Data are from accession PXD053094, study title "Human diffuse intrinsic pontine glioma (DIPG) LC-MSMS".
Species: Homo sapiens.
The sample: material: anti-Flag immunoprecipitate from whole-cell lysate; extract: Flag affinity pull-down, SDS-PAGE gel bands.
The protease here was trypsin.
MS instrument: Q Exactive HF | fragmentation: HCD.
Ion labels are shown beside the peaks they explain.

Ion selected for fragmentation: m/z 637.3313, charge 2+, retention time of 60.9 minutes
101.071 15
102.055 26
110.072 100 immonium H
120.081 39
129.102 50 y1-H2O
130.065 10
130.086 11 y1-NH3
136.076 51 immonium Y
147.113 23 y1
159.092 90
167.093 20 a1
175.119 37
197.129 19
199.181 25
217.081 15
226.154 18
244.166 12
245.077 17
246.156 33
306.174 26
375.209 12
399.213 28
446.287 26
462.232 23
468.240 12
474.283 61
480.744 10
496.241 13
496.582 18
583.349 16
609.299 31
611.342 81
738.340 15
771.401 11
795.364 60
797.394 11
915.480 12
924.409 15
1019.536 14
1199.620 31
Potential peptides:
1. [+57.0215]-HLDLSNVAGYK, probability 20%
2. H[+57.0215]LDLSNVAGYK, probability 5%
Measured neutral mass: 1272.648 Da